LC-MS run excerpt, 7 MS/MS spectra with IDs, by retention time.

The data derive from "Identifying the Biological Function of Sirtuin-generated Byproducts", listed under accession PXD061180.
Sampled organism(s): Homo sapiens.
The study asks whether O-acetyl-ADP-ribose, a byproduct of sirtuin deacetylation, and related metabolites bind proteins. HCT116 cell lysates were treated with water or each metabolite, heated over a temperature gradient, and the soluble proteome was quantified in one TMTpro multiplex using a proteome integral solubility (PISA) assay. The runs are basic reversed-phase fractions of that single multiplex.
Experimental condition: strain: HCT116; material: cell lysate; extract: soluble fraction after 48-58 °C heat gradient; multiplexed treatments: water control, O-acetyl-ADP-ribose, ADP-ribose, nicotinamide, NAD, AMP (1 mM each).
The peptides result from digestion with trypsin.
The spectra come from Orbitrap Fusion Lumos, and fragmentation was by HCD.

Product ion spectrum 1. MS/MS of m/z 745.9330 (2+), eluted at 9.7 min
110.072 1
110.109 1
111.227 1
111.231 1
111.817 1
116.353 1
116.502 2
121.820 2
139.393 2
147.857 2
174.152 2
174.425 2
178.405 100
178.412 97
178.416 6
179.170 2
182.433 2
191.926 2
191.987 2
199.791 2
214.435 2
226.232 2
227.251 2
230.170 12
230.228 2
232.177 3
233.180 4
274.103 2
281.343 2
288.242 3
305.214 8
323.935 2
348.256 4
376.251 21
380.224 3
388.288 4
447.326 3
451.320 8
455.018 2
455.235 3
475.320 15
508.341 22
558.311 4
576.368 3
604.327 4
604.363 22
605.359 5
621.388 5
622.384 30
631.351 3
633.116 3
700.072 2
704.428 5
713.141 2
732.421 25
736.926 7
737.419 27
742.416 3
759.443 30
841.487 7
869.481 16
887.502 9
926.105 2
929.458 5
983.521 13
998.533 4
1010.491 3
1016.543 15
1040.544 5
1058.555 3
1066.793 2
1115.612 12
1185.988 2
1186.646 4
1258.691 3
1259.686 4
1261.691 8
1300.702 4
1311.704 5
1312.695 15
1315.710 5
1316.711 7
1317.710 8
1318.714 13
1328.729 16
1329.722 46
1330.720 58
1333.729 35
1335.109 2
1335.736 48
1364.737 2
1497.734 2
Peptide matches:
1. [TMTpro]-AVEQHNGK[TMTpro]	confident
Molecular formula: C52[13C]14H109N15[15N]4O19 | Theoretical neutral mass: 1489.8498 Da | Protein's organism: Homo sapiens | Order not shown by the fragments: none
Ion assignments: 110.072 -> imm. H, 305.214 -> tag ion, 348.256 -> a1, 376.251 -> b1, 380.224 -> y4(2+), 447.326 -> a2, 451.320 -> y1, 475.320 -> b2, 508.341 -> y2, 558.311 -> y7(2+), 576.368 -> a3, 604.363 -> b3, 605.359 -> y3-NH3, 622.384 -> y3, 704.428 -> a4, 732.421 -> b4, 736.926 -> precursor-H2O(2+), 737.419 -> precursor-NH3(2+), 742.416 -> y4-NH3, 759.443 -> y4, 841.487 -> a5, 869.481 -> b5, 887.502 -> y5, 983.521 -> b6, 998.533 -> y6-H2O, 1016.543 -> y6, 1040.544 -> b7, 1115.612 -> y7

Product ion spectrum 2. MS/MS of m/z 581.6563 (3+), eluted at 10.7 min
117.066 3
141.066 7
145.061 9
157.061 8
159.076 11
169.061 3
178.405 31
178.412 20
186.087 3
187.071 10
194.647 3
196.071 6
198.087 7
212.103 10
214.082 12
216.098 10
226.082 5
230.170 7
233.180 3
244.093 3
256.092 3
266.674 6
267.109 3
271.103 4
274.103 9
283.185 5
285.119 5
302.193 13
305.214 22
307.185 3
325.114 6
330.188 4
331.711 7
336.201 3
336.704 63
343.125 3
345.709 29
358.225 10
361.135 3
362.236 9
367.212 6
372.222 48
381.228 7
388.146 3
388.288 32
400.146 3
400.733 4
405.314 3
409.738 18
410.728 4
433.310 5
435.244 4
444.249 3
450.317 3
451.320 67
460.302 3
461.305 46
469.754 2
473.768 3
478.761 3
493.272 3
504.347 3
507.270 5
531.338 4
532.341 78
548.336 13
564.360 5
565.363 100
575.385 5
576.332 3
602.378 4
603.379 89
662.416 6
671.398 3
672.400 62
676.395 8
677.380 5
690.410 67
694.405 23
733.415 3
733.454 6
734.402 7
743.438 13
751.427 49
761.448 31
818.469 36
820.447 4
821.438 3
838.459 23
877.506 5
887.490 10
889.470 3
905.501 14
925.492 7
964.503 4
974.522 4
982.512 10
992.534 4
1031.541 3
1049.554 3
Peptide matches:
1. [TMTpro]-GVAASAGSSGENK[TMTpro]	confident
Molecular formula: C60[13C]14H125N17[15N]4O26 | Theoretical neutral mass: 1741.9456 Da | Protein's organism: Homo sapiens | Order not shown by the fragments: none
Ion assignments: 117.066 -> internal GS-CO, 141.066 -> internal AS-H2O, 145.061 -> internal GS, 159.076 -> internal AS, 169.061 -> internal GE-H2O, 187.071 -> internal GE, 198.087 -> internal SAG-H2O, 216.098 -> internal SAG, 226.082 -> internal EN-H2O, 244.093 -> internal EN, 256.092 -> internal SGE-H2O, 274.103 -> internal SGE, 283.185 -> y2(2+), 305.214 -> tag ion, 361.135 -> internal SSGE, 362.236 -> b1, 367.212 -> y4-H2O(2+), 388.146 -> internal SGEN, 410.728 -> y5-H2O(2+), 433.310 -> a2, 451.320 -> y1, 461.305 -> b2, 504.347 -> a3, 532.341 -> b3, 548.336 -> y2-NH3, 565.363 -> y2, 575.385 -> a4, 603.379 -> b4, 662.416 -> a5, 672.400 -> b5-H2O, 676.395 -> y3-H2O, 677.380 -> y3-NH3, 690.410 -> b5, 694.405 -> y3, 733.415 -> y4-H2O, 733.454 -> a6, 734.402 -> y4-NH3, 743.438 -> b6-H2O, 751.427 -> y4, 761.448 -> b6, 818.469 -> b7, 820.447 -> y5-H2O, 821.438 -> y5-NH3, 838.459 -> y5, 877.506 -> a8, 887.490 -> b8-H2O, 905.501 -> b8, 925.492 -> y6, 964.503 -> y7-H2O, 974.522 -> b9-H2O, 982.512 -> y7, 992.534 -> b9, 1031.541 -> b10-H2O, 1049.554 -> b10

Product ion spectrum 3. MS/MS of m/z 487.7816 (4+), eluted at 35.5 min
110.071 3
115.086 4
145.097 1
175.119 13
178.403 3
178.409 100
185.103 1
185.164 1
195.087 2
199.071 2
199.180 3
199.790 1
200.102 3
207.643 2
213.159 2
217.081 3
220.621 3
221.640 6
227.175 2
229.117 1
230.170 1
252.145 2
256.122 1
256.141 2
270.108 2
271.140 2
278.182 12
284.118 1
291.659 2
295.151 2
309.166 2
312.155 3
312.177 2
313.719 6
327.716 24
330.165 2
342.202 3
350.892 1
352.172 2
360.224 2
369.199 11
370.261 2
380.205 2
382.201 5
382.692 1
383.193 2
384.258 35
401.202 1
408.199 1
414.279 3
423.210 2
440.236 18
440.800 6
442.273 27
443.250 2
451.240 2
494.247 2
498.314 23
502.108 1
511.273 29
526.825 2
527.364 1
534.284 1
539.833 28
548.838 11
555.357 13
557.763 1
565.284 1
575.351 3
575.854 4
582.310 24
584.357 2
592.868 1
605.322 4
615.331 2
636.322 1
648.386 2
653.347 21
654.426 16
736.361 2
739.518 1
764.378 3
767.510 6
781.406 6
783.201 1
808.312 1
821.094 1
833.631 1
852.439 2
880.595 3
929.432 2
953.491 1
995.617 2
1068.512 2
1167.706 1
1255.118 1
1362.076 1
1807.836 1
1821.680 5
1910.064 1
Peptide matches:
1. [TMTpro]-HLVLLDTAQAAAAGHR	confident
Molecular formula: C79[13C]7H143N25[15N]2O24 | Theoretical neutral mass: 1947.0975 Da | Protein's organism: Homo sapiens | Order not shown by the fragments: none
Ion assignments: 110.071 -> imm. H, 175.119 -> y1, 185.103 -> y3(2+), 185.164 -> internal LV-CO, 195.087 -> internal GH, 199.071 -> internal DT-H2O, 199.180 -> internal LL-CO, 200.102 -> internal AQ, 213.159 -> internal LV, 217.081 -> internal DT, 220.621 -> y4(2+), 221.640 -> b1(2+), 227.175 -> internal LL, 229.117 -> internal LD, 256.141 -> y5(2+), 271.140 -> internal AQA, 278.182 -> b2(2+), 291.659 -> y6(2+), 295.151 -> y2-NH3, 312.155 -> internal LDT-H2O, 312.177 -> y2, 327.716 -> b3(2+), 330.165 -> internal LDT, 342.202 -> internal LLD, 352.172 -> y3-NH3, 369.199 -> y3, 382.692 -> y8-NH3(2+), 384.258 -> b4(2+), 401.202 -> internal LDTA, 414.279 -> a1, 423.210 -> y4-NH3, 440.236 -> y4, 440.800 -> b5(2+), 442.273 -> b1, 443.250 -> internal LLDT, 494.247 -> y5-NH3, 498.314 -> b6(2+), 511.273 -> y5, 527.364 -> a2, 539.833 -> b7-H2O(2+), 548.838 -> b7(2+), 555.357 -> b2, 565.284 -> y6-NH3, 575.351 -> b8-H2O(2+), 582.310 -> y6, 584.357 -> b8(2+), 636.322 -> y7-NH3, 648.386 -> b9(2+), 653.347 -> y7, 654.426 -> b3, 739.518 -> a4, 764.378 -> y8-NH3, 767.510 -> b4, 781.406 -> y8, 852.439 -> y9, 880.595 -> b5, 953.491 -> y10, 995.617 -> b6, 1068.512 -> y11, 1167.706 -> b8

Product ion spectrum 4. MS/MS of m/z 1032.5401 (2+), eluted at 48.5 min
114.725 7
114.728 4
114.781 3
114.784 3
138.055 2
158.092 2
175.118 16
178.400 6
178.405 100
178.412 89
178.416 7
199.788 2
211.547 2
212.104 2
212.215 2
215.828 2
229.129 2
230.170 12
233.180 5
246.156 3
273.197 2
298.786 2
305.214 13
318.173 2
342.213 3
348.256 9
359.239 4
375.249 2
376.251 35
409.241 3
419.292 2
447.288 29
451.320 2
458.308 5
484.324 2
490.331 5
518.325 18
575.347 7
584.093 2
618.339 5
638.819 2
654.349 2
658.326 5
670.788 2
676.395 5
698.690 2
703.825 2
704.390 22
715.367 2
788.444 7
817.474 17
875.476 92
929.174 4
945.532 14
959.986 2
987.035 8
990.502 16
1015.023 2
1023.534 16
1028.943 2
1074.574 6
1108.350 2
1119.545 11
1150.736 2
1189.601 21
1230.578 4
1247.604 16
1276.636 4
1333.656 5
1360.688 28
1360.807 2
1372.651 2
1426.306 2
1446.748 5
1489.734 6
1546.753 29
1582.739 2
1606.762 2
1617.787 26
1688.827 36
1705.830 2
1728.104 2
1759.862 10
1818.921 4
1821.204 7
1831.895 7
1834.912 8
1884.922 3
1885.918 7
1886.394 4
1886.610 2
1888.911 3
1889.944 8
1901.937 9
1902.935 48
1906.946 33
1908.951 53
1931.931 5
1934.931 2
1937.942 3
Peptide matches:
1. [TMTpro]-AAAGELQEDSGLC[Carbamidomethyl]VLAR	confident
Molecular formula: C80[13C]7H147N23[15N]2O30S | Theoretical neutral mass: 2063.0642 Da | Protein's organism: Homo sapiens | Order not shown by the fragments: none
Ion assignments: 158.092 -> y1-NH3, 175.118 -> y1, 229.129 -> y2-NH3, 246.156 -> y2, 305.214 -> tag ion, 342.213 -> y3-NH3, 348.256 -> a1, 359.239 -> y3, 376.251 -> b1, 419.292 -> a2, 447.288 -> b2, 458.308 -> y4, 490.331 -> a3, 518.325 -> b3, 575.347 -> b4, 618.339 -> y5, 676.395 -> a5, 704.390 -> b5, 788.444 -> y7, 817.474 -> b6, 875.476 -> y8, 945.532 -> b7, 990.502 -> y9, 1023.534 -> precursor-H2O(2+), 1074.574 -> b8, 1119.545 -> y10, 1189.601 -> b9, 1230.578 -> y11-NH3, 1247.604 -> y11, 1276.636 -> b10, 1333.656 -> b11, 1360.688 -> y12, 1446.748 -> b12, 1489.734 -> y13, 1546.753 -> y14, 1606.762 -> b13, 1617.787 -> y15, 1688.827 -> y16, 1705.830 -> b14, 1818.921 -> b15, 1889.944 -> b16

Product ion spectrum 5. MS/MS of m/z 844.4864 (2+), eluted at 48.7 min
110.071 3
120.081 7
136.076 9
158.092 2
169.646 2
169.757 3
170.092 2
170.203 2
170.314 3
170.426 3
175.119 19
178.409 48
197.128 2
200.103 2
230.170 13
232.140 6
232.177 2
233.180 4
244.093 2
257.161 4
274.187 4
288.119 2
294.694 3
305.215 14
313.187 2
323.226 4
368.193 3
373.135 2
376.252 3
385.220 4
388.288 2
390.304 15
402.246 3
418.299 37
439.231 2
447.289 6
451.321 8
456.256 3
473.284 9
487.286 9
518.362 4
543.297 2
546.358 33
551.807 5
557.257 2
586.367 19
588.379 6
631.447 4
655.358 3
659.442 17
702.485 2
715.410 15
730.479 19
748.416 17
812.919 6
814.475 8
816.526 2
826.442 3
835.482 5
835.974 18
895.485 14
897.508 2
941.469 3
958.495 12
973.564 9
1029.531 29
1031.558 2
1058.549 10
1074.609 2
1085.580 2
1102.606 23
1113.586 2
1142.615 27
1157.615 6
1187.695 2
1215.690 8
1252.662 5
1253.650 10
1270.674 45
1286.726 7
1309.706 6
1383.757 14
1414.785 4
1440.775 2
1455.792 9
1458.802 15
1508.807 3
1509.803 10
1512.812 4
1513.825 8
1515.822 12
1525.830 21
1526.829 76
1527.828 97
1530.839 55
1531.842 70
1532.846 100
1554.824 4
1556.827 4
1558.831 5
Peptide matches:
1. [TMTpro]-LQLANEEIAQVR	confident
Molecular formula: C67[13C]7H127N19[15N]2O23 | Theoretical neutral mass: 1686.9589 Da | Protein's organism: Homo sapiens | Order not shown by the fragments: N5-E6
Ion assignments: 158.092 -> y1-NH3, 175.119 -> y1, 257.161 -> y2-NH3, 274.187 -> y2, 305.215 -> tag ion, 313.187 -> internal QLA, 373.135 -> internal NEE, 385.220 -> y3-NH3, 390.304 -> a1, 402.246 -> y3, 418.299 -> b1, 456.256 -> y4-NH3, 473.284 -> y4, 518.362 -> a2, 546.358 -> b2, 586.367 -> y5, 631.447 -> a3, 659.442 -> b3, 702.485 -> a4, 715.410 -> y6, 730.479 -> b4, 826.442 -> y7-H2O, 835.482 -> precursor-H2O(2+), 835.974 -> precursor-NH3(2+), 941.469 -> y8-NH3, 958.495 -> y8, 973.564 -> b6, 1029.531 -> y9, 1074.609 -> a7, 1085.580 -> b7-NH3, 1102.606 -> b7, 1142.615 -> y10, 1187.695 -> a8, 1215.690 -> b8, 1252.662 -> y11-H2O, 1253.650 -> y11-NH3, 1270.674 -> y11, 1286.726 -> b9, 1414.785 -> b10

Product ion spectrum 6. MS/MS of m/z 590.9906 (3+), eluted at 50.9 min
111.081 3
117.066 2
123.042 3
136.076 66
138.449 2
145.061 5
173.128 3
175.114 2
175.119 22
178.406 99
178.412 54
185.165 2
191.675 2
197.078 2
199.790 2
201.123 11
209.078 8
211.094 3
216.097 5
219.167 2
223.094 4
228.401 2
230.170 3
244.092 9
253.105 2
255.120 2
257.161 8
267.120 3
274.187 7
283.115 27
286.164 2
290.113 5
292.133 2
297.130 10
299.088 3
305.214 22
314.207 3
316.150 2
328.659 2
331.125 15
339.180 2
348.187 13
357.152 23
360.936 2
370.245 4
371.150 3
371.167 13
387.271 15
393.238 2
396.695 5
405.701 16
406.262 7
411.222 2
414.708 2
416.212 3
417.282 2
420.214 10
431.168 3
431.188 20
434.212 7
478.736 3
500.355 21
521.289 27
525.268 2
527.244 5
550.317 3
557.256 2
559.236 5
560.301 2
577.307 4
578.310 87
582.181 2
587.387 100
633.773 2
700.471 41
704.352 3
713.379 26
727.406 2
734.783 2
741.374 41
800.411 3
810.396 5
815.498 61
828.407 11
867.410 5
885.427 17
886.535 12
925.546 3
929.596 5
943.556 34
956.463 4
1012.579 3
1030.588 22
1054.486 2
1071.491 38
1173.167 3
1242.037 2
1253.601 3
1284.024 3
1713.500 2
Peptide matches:
1. [TMTpro]-TDGYSGADISIIVR	confident
Molecular formula: C71[13C]7H128N18[15N]2O26 | Theoretical neutral mass: 1769.9484 Da | Protein's organism: Homo sapiens | Order not shown by the fragments: none
Ion assignments: 117.066 -> internal SG-CO, 136.076 -> imm. Y, 145.061 -> internal SG, 173.128 -> internal IS-CO, 175.119 -> y1, 201.123 -> internal IS, 216.097 -> internal SGA, 244.092 -> internal GAD, 257.161 -> y2-NH3, 274.187 -> y2, 305.214 -> tag ion, 314.207 -> internal ISI, 316.150 -> internal DIS, 331.125 -> internal SGAD, 370.245 -> y3-NH3, 387.271 -> y3, 406.262 -> b1, 500.355 -> y4, 521.289 -> b2, 550.317 -> a3, 560.301 -> b3-H2O, 578.310 -> b3, 587.387 -> y5, 700.471 -> y6, 713.379 -> a4, 741.374 -> b4, 800.411 -> a5, 810.396 -> b5-H2O, 815.498 -> y7, 828.407 -> b5, 867.410 -> b6-H2O, 885.427 -> b6, 886.535 -> y8, 925.546 -> y9-H2O, 943.556 -> y9, 956.463 -> b7, 1012.579 -> y10-H2O, 1030.588 -> y10, 1071.491 -> b8, 1253.601 -> b10-H2O

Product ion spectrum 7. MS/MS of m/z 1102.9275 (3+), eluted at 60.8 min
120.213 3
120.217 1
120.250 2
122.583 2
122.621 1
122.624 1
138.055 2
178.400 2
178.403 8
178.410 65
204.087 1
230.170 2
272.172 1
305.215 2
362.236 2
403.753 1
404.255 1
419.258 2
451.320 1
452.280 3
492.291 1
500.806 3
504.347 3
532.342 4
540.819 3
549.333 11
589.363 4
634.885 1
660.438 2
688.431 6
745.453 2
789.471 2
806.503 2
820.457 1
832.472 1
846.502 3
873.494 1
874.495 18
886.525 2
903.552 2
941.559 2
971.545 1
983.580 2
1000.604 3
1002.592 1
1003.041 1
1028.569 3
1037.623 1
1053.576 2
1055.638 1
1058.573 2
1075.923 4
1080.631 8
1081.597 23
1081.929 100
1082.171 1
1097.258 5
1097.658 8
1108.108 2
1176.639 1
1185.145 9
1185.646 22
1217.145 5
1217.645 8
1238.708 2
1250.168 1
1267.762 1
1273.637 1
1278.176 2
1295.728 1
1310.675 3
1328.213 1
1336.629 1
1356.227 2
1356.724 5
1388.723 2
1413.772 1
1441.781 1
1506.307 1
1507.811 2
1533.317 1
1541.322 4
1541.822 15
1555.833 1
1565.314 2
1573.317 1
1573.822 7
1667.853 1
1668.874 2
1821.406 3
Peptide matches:
1. [TMTpro]-GGLGVGEPGPLGGGGSGGPQM[Oxidation]GLPPPPPALRPR	confident
Molecular formula: C139[13C]7H237N41[15N]2O42S | Theoretical neutral mass: 3305.7628 Da | Protein's organism: Homo sapiens | Order not shown by the fragments: P10-L11, G13-G18, P19-M21, G22-L23, P27-R31, P32-R33
Ion assignments: 272.172 -> y2, 305.215 -> tag ion, 362.236 -> b1, 403.753 -> y7(2+), 419.258 -> b2, 452.280 -> y8(2+), 492.291 -> y9-NH3(2+), 500.806 -> y9(2+), 504.347 -> a3, 532.342 -> b3, 540.819 -> y10-NH3(2+), 549.333 -> y10(2+), 589.363 -> b4, 660.438 -> a5, 688.431 -> b5, 745.453 -> b6, 789.471 -> y7-NH3, 806.503 -> y7, 820.457 -> y15(2+), 846.502 -> a7, 874.495 -> b7, 886.525 -> y8-NH3, 903.552 -> y8, 971.545 -> b8, 983.580 -> y9-NH3, 1000.604 -> y9, 1028.569 -> b9, 1080.631 -> y10-NH3, 1081.597 -> precursor-CH4SO(3+), 1097.258 -> precursor-NH3(3+), 1097.658 -> y10, 1185.145 -> y26-CH4SO(2+), 1185.646 -> y26-CH4SO(2+) isotope, 1217.145 -> y26(2+), 1217.645 -> y26(2+) isotope, 1238.708 -> b11, 1267.762 -> y12, 1295.728 -> b12, 1667.853 -> b18